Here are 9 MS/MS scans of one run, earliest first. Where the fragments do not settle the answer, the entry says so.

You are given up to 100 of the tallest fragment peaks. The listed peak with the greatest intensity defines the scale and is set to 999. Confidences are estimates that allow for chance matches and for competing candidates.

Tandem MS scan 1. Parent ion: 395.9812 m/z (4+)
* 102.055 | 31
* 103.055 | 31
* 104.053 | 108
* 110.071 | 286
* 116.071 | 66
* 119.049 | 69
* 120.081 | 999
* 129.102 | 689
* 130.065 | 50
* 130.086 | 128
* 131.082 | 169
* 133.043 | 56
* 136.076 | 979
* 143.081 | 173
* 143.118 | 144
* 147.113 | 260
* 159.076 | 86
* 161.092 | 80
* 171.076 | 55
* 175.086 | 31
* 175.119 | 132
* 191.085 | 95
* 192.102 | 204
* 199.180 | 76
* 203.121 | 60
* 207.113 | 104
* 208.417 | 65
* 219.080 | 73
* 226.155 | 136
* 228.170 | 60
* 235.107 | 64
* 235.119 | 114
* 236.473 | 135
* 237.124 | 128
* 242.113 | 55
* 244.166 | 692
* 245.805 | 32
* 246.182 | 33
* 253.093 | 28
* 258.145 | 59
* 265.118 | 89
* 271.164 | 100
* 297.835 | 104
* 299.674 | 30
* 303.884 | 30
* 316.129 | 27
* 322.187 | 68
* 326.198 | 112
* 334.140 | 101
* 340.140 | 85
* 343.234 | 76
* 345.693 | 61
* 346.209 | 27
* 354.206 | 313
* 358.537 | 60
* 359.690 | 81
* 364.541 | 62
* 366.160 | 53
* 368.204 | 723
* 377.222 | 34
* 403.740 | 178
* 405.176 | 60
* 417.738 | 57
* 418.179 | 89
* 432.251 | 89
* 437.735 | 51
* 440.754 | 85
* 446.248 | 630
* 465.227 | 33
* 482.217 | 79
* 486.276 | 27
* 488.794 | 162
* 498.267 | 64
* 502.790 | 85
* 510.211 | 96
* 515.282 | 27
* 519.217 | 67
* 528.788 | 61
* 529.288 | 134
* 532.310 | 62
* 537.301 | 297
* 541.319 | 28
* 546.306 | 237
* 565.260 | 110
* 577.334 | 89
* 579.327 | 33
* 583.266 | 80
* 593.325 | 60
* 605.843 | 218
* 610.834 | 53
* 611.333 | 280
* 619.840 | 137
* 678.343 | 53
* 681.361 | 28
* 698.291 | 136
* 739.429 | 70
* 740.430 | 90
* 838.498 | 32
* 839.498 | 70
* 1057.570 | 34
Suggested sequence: unidentified

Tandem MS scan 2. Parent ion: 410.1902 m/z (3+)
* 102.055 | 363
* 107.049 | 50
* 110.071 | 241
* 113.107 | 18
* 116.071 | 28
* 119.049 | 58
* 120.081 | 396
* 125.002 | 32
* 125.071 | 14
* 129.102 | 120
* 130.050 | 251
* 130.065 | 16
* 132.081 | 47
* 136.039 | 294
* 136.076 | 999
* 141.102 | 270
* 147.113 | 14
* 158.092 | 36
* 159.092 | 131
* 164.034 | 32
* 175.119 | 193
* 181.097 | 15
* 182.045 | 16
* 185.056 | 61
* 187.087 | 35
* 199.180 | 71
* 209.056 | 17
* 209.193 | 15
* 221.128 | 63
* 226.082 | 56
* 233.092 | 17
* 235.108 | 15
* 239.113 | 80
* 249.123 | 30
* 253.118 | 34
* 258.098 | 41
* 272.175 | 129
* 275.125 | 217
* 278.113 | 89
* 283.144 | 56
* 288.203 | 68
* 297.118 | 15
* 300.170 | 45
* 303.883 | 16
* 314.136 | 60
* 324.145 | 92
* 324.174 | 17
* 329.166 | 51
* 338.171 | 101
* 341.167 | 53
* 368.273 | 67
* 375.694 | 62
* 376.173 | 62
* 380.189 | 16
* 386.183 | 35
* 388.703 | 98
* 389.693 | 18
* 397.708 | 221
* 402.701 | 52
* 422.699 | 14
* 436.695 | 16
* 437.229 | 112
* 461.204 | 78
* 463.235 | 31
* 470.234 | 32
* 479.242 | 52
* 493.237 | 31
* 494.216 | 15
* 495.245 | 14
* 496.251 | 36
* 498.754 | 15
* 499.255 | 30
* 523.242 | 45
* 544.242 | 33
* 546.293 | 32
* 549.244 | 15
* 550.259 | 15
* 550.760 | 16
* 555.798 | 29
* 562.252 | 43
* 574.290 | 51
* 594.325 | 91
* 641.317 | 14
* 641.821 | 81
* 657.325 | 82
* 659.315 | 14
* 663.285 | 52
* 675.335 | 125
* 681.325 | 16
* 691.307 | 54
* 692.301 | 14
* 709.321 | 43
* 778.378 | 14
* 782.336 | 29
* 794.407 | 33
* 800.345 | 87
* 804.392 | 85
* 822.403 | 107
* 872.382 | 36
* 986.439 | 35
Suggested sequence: none found

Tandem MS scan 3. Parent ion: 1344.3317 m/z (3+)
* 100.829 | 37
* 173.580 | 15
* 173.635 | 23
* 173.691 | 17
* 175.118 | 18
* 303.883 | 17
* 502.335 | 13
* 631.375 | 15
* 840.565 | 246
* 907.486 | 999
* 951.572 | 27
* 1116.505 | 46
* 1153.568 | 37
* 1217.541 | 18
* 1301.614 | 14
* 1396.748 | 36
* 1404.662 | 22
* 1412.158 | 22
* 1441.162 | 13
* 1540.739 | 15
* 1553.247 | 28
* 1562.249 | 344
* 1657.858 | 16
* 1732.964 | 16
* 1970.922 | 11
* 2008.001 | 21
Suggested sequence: not identified

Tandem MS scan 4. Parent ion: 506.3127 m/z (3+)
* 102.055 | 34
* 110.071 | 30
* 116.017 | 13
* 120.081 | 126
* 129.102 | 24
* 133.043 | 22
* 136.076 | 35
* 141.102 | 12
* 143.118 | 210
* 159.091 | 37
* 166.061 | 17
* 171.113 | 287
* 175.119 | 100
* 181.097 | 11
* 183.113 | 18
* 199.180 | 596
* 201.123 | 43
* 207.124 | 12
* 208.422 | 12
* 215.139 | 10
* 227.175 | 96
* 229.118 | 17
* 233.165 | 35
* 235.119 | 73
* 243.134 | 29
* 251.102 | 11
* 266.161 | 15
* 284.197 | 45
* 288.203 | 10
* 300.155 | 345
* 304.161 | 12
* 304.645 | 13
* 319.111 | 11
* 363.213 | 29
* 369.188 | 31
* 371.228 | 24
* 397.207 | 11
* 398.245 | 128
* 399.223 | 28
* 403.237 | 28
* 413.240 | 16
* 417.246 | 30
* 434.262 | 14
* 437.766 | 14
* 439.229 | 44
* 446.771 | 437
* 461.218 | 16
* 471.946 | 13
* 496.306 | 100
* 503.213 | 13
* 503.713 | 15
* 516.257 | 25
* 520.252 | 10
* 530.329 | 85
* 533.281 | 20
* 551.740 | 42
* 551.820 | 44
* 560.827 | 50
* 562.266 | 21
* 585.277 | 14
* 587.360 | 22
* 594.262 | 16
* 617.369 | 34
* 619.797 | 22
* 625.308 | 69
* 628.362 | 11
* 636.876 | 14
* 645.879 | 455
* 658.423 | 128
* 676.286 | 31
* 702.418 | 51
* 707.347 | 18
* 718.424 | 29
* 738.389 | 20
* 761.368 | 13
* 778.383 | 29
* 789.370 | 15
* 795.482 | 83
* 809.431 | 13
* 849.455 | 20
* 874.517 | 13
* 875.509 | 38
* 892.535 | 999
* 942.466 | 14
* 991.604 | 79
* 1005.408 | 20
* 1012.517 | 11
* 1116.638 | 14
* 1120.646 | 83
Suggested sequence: LIGIEVPHKLLER
P(correct): 0.99
Lower-ranked matches: none found
Elemental formula: C70H121N19O18
Bond coverage: 12 of 12
Stretches of unproven order: none
Annotation: 892.535 y7 | 199.180 a2 | 645.879 y11 2+ | 446.771 y7 2+ | 300.155 internal GIE | 171.113 internal IG | 143.118 internal IG-CO | 658.423 y5 | 398.245 y6 2+ | 496.306 y8 2+ | 175.119 y1 | 227.175 b2 | 530.329 y4 | 1120.646 y9 | 795.482 y6 | 991.604 y8 | 235.119 internal PH | 702.418 y12 2+ | 560.827 y9 2+ | 284.197 b3 | 551.820 y9-H2O 2+ | 201.123 internal EV-CO | 875.509 y7-NH3 | 617.369 y10 2+ | 102.055 imm. E | 110.071 imm. H | 417.246 y3 | 363.213 internal PHK | 243.134 internal IE | 718.424 internal PHKLLE | 399.223 internal GIEV | 229.118 internal EV | 413.240 internal IGIE | 266.161 internal HK | 636.876 y11-H2O 2+ | 437.766 y7-H2O 2+ | 874.517 y7-H2O | 207.124 internal PH-CO | 304.161 y2 | 215.139 internal IE-CO

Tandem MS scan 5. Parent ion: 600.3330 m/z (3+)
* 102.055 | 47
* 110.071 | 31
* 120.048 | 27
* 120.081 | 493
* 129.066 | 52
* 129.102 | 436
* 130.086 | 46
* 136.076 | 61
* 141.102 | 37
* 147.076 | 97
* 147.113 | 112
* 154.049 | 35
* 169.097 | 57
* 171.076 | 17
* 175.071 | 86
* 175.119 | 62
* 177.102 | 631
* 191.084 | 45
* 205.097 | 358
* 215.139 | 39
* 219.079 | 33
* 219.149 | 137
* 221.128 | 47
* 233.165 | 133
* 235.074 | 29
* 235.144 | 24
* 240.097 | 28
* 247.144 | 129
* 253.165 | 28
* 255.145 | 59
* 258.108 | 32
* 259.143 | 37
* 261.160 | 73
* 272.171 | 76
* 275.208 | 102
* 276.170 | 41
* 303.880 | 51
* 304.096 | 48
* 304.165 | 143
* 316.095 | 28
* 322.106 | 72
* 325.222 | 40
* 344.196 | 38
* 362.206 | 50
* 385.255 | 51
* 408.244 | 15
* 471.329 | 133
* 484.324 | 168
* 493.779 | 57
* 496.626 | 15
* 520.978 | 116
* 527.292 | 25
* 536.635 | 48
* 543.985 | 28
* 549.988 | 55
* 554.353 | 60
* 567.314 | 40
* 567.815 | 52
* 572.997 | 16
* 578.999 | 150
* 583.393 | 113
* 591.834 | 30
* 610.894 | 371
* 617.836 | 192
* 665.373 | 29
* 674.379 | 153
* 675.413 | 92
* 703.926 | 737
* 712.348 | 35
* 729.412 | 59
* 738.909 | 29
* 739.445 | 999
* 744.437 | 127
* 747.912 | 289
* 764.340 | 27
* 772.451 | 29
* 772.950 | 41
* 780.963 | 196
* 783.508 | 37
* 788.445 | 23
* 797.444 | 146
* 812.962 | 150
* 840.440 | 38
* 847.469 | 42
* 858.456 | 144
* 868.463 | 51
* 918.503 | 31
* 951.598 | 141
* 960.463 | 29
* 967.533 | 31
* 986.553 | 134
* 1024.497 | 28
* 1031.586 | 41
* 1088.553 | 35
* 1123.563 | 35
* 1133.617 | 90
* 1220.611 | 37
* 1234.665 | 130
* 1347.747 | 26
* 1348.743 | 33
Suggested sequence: no reliable match

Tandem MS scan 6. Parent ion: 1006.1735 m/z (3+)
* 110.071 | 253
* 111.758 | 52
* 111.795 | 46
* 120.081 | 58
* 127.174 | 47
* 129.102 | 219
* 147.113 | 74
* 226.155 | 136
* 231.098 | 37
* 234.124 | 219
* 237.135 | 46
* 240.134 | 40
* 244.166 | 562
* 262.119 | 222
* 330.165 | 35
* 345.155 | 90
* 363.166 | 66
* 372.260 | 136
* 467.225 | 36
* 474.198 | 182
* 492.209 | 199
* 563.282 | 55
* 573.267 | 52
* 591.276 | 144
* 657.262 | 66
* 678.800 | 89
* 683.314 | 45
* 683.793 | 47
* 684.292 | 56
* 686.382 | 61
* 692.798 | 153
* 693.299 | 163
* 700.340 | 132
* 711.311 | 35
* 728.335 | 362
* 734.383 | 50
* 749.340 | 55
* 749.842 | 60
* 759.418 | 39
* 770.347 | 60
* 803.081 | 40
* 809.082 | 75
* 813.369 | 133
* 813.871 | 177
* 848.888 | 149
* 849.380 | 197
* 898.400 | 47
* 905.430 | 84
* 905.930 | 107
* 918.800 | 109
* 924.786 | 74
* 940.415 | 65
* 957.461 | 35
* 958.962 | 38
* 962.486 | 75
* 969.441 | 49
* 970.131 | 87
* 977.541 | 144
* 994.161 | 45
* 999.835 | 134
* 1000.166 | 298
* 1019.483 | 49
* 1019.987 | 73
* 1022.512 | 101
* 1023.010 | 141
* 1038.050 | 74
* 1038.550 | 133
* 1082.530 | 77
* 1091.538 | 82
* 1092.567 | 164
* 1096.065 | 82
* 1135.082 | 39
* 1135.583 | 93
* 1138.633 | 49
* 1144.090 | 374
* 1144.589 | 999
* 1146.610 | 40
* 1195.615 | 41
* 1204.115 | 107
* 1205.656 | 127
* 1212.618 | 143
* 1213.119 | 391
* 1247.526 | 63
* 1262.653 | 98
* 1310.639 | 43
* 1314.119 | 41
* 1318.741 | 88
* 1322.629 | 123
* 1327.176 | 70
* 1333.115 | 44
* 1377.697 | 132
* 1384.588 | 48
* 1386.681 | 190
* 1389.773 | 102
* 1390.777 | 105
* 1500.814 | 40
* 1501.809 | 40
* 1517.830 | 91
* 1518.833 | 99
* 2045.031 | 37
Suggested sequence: not identified

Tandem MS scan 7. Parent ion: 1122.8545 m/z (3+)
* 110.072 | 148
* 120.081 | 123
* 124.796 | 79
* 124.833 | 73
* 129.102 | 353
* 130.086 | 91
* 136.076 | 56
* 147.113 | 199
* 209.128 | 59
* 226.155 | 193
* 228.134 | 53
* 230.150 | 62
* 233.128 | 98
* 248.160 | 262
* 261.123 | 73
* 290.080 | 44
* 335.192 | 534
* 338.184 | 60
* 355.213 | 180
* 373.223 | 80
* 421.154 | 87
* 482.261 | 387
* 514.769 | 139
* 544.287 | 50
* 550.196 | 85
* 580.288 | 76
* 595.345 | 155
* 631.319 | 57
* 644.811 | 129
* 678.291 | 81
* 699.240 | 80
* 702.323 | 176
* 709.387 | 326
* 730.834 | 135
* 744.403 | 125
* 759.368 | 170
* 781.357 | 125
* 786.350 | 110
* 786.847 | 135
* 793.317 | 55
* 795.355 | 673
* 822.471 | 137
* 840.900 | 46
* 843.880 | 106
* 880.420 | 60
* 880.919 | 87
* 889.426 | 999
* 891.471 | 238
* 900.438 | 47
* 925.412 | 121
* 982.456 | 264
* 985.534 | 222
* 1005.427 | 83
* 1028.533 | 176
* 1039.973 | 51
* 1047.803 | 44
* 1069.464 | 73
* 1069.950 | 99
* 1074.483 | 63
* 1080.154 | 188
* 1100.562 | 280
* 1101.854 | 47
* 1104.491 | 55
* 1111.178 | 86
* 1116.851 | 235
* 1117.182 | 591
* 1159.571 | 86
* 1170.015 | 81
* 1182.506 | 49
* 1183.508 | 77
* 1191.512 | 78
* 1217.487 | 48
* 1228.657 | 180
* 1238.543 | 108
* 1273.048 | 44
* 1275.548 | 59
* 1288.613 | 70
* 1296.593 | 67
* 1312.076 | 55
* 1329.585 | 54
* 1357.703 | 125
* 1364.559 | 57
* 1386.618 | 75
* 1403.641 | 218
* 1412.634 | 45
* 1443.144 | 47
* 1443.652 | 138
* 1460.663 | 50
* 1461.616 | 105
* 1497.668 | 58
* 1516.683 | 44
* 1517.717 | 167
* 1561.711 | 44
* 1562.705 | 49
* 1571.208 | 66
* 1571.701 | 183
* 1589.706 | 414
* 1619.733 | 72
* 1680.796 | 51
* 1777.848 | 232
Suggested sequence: KPFGNSLFHMEDGEPYC(cam)EKDYINLFSTK
P(correct): 0.99
Lower-ranked matches: none found
Elemental formula: C152H220N36O47S2
Bond coverage: 26 of 27
Stretches of unproven order: G4-N5
Annotation: 889.426 y14 2+ | 795.355 b14 2+ | 1117.182 parent-NH3 3+ | 335.192 y3 | 1589.706 b14 | 482.261 y4 | 129.102 y1-H2O | 709.387 y6 | 1100.562 y9 | 982.456 y16 2+ | 248.160 y2 | 891.471 b8 | 1116.851 parent-H2O 3+ | 1777.848 y14 | 985.534 y8 | 1403.641 b12 | 147.113 y1 | 226.155 b2 | 1080.154 y27 3+ | 1571.701 b14-H2O | 1228.657 y10 | 355.213 b3-H2O | 702.323 b12 2+ | 1028.533 b9 | 759.368 y12 2+ | 1517.717 y12 | 595.345 y5 | 110.072 imm. H | 514.769 b9 2+ | 1443.652 b24 2+ isotope | 822.471 y7 | 730.834 b13 2+ | 786.847 b14-NH3 2+ | 644.811 b11 2+ | 1357.703 y11 | 744.403 b7 | 120.081 imm. F | 925.412 b16 2+ | 786.350 b14-H2O 2+ | 1238.543 y20 2+ | 843.880 b15 2+ | 1069.950 b18 2+ | 233.128 internal PY-CO | 130.086 y1-NH3 | 880.919 y14-NH3 2+ | 421.154 internal PYC(cam) | 1159.571 b10 | 550.196 internal EPYC(cam) | 1005.427 b17 2+ | 678.291 internal PYC(cam)EK | 1170.015 y19 2+ | 373.223 b3 | 1191.512 b20 2+ | 580.288 b10 2+ | 1386.618 b23 2+ | 261.123 internal PY | 1619.733 y27 2+ | 1288.613 b11 | 1571.208 y26 2+ | 230.150 y2-H2O | 880.420 y14-H2O 2+ | 209.128 b2-NH3 | 1497.668 y25 2+ | 631.319 b6 | 136.076 imm. Y | 793.317 internal PYC(cam)EKD | 1104.491 y18 2+ | 1312.076 y21 2+ | 1329.585 b22 2+ | 228.134 internal IN | 1680.796 y13 | 1039.973 y17 2+ | 544.287 b5 | 1460.663 b13 | 1562.705 a14 isotope | 1182.506 b20-H2O 2+ | 1443.144 b24 2+ | 840.900 y13 2+ | 290.080 internal C(cam)E | 1516.683 b25 2+ | 1047.803 y26 3+ | 1273.048 b21 2+ | 1561.711 a14

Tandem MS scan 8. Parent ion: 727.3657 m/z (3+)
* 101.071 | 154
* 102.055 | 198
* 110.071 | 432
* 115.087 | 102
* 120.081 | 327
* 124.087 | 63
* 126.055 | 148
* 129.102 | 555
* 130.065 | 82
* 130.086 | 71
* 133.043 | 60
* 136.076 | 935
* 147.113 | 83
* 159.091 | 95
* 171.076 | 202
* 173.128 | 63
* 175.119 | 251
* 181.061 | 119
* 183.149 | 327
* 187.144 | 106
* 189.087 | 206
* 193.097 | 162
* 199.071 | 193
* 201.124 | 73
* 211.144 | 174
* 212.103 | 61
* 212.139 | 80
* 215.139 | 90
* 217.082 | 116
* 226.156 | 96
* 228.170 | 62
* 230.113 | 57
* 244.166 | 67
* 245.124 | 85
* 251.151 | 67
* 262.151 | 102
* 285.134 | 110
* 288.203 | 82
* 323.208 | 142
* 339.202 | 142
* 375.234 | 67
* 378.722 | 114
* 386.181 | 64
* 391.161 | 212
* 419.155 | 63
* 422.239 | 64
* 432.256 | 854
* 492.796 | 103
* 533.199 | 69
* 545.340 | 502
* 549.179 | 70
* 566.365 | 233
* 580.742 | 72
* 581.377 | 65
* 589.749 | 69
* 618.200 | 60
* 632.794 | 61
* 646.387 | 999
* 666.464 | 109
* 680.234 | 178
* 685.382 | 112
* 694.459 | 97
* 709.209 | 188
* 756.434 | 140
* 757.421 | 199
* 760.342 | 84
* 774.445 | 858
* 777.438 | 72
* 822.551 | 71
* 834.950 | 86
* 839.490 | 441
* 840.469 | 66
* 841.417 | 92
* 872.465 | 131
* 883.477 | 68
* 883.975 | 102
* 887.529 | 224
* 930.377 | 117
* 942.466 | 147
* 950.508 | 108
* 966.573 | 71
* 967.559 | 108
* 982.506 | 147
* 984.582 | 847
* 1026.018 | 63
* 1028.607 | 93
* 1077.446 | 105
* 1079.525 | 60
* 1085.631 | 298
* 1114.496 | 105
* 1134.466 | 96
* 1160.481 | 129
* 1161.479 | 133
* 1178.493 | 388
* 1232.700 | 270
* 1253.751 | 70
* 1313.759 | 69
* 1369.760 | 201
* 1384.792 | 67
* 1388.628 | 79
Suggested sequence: ESGYNM(ox)IHFTPLQTLGLSR
P(correct): 0.99
Lower-ranked matches: none found
Elemental formula: C96H150N26O30S
Bond coverage: 15 of 18
Stretches of unproven order: G3-Y4, N5-I7
Annotation: 646.387 y6 | 136.076 imm. Y | 774.445 y7 | 432.256 y4 | 984.582 y9 | 545.340 y5 | 110.071 imm. H | 1178.493 b10-H2O | 120.081 imm. F | 183.149 internal PL-CO | 1085.631 y10 | 1232.700 y11 | 175.119 y1 | 887.529 y8 | 189.087 a2 | 1369.760 y12 | 757.421 y7-NH3 | 102.055 a1 | 199.071 b2-H2O | 680.234 b6-H2O | 211.144 internal PL | 101.071 imm. Q | 982.506 y17 2+ | 339.202 internal PLQ | 756.434 y7-H2O | 872.465 y15 2+ | 930.377 b8-H2O | 217.082 b2 | 378.722 y7-H2O 2+ | 685.382 y12 2+ | 285.134 internal HF | 950.508 y17-CH4SO 2+ | 967.559 y9-NH3 | 187.144 internal TL-CO | 1077.446 b9-H2O | 492.796 y9 2+ | 262.151 y2 | 215.139 internal TL | 245.124 y2-NH3 | 1388.628 b12-H2O | 201.124 internal LS | 966.573 y9-H2O | 533.199 b5-H2O | 589.749 b10-H2O 2+ | 251.151 internal IH | 375.234 y3 | 840.469 y15-CH4SO 2+ | 386.181 internal HFT | 1026.018 y18 2+ | 419.155 b4-H2O | 173.128 internal LS-CO | 212.103 internal QT-H2O | 230.113 internal QT
Likely interfering peptide: C(cam)C(cam)VEC(cam)PPC(cam)PAPPVAGPSVFLFPPKPK (4+, m/z 727.86): 147.113 y1 | 244.166 y2 | 549.179 b4 | 566.365 y5 | 709.209 b5 | 1313.759 y12 | 1384.792 y13

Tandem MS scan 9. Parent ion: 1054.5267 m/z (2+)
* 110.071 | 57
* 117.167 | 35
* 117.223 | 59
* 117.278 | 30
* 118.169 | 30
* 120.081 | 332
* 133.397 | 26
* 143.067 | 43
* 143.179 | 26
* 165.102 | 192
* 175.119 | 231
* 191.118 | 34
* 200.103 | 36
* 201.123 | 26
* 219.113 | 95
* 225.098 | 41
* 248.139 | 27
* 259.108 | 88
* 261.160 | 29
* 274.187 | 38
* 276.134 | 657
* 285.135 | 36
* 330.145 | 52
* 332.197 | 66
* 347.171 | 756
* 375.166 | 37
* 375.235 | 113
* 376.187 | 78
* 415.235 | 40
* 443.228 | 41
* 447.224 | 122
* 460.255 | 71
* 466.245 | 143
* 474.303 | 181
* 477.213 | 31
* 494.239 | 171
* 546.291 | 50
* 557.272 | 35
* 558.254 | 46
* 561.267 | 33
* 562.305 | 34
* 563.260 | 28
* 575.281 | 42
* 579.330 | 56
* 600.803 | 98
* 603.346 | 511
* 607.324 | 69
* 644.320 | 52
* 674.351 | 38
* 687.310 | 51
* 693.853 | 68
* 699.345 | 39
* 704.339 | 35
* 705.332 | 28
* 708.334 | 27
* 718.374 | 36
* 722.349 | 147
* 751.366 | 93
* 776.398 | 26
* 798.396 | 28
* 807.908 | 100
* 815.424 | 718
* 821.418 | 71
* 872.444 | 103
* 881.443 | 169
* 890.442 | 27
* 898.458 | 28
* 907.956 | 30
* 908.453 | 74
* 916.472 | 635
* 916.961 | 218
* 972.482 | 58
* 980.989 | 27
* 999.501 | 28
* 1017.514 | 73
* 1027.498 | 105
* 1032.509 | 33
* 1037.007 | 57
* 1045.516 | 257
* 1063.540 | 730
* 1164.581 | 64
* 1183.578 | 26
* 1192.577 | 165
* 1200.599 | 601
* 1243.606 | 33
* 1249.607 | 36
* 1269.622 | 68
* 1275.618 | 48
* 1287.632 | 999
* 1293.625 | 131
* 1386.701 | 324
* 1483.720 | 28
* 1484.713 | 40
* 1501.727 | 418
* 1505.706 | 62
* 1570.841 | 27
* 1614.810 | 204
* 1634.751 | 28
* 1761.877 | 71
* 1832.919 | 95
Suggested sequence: FQAFLDVSHFTPDEVTVR
P(correct): 0.99
Lower-ranked matches: none found
Elemental formula: C97H142N24O29
Bond coverage: 17 of 17
Stretches of unproven order: none
Annotation: 1287.632 y11 | 347.171 b3 | 1063.540 y9 | 815.424 y7 | 276.134 b2 | 916.472 y8 | 1200.599 y10 | 603.346 y5 | 1501.727 y13 | 120.081 imm. F | 1386.701 y12 | 1045.516 b9 | 175.119 y1 | 916.961 y16 2+ | 1614.810 y14 | 474.303 y4 | 494.239 b4 | 881.443 y15 2+ | 1192.577 b10 | 722.349 b6 | 466.245 a4 | 1293.625 b11 | 447.224 internal AFLD | 375.235 y3 | 1027.498 b9-H2O | 872.444 y15-H2O 2+ | 807.908 y14 2+ | 600.803 y10 2+ | 219.113 internal AF | 1832.919 y16 | 751.366 y13 2+ | 259.108 b2-NH3 | 376.187 internal FLD | 908.453 b8 | 1017.514 a9 | 1761.877 y15 | 821.418 b7 | 460.255 internal QAFL | 607.324 b5 | 1269.622 y11-H2O | 693.853 y12 2+ | 332.197 internal AFL | 1164.581 a10 | 1505.706 b13 | 972.482 y17-NH3 2+ | 110.071 imm. H | 579.330 a5 | 644.320 y11 2+ | 330.145 b3-NH3 | 1275.618 b11-H2O | 225.098 internal SH | 1484.713 y13-NH3 | 274.187 y2 | 200.103 internal QA | 285.135 internal HF | 718.374 y6 | 704.339 b6-H2O | 191.118 internal AF-CO | 477.213 b4-NH3 | 907.956 y16-H2O 2+ | 261.160 internal FL | 898.458 y8-H2O | 1483.720 y13-H2O | 1634.751 b14 | 798.396 y7-NH3 | 248.139 a2 | 980.989 y17 2+ | 890.442 b8-H2O | 201.123 internal VT | 1183.578 y10-NH3

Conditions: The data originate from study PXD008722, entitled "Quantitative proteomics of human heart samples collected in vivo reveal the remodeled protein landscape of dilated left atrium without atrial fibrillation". In terms of species, the sample is from Homo sapiens. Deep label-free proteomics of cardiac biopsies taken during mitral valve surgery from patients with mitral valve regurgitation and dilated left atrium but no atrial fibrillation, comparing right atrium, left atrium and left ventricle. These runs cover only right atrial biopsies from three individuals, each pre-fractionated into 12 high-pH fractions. Sample details: material: right atrium biopsy; clinical group: mitral valve regurgitation; fraction: 5. Proteins were digested with trypsin. Mass spectrometer: Q Exactive. Fragmentation method: HCD.